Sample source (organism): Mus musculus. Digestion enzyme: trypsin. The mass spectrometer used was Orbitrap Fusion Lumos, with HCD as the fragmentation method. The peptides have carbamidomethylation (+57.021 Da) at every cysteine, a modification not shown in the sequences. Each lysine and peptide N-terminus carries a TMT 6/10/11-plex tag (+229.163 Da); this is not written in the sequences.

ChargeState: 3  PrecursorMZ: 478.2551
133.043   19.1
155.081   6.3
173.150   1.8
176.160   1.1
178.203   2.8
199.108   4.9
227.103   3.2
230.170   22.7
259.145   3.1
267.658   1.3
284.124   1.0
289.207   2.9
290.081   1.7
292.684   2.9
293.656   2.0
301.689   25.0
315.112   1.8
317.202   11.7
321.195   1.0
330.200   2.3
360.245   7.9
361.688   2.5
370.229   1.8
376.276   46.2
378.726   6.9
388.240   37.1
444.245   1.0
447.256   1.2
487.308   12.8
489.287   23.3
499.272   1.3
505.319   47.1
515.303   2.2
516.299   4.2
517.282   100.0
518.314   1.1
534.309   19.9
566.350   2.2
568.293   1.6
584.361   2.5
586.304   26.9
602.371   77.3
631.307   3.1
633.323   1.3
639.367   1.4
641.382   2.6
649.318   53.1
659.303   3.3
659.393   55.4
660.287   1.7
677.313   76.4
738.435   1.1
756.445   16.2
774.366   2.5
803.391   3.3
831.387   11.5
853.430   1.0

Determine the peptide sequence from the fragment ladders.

The precursor m/z of 478.2551 at charge 3+ translates to a neutral mass of 1431.743 Da.

y ladder from the C-terminus, baseline water + proton = 19.018:
y1 376.276: +357.258 = K(+229.16)
y2 505.319: +129.043 = E
y3 602.371: +97.052 = P
y4 659.393: +57.022 = G
y5 756.445: +97.052 = P
What is left from the last y ion to MH+: 676.31 = a gap, not read here

b series, N-terminal residue first, counted from a proton (1.007):
b1 317.202: +316.195 = S with the terminal +229.16
b2 388.240: +71.038 = A
b3 517.282: +129.042 = E
b4 677.313: +160.031 = C(+57.02)
b5 774.366: +97.053 = P
b6 831.387: +57.021 = G
From the last b ion to the whole peptide (MH+ - H2O): 583.35 = a gap, not read here

It matches SAECPGPEK, which is 1431.743 Da by calculation.

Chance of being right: 99%
Identified fragments: 376.276 (y_1), 505.319 (y_2), 602.371 (y_3), 301.689 (y_3^2), 659.393 (y_4), 330.200 (y_4^2), 756.445 (y_5), 378.726 (y_5^2), 317.202 (b_1), 388.240 (b_2), 517.282 (b_3), 677.313 (b_4), 774.366 (b_5), 831.387 (b_6), 487.308 (y_2-H2O), 584.361 (y_3-H2O), 292.684 (y_3-H2O^2), 641.382 (y_4-H2O), 321.195 (y_4-H2O^2), 738.435 (y_5-H2O), 370.229 (b_2-H2O), 499.272 (b_3-H2O), 659.303 (b_4-H2O), 289.207 (a_1), 360.245 (a_2), 489.287 (a_3), 649.318 (a_4), 803.391 (a_6), 155.081 (PG internal), 199.108 (PE-CO internal), 227.103 (PE internal), 284.124 (GPE internal), 290.081 (EC internal), 315.112 (CPG internal), 133.043 (immonium C(cam)), 230.170 (cleaved tag)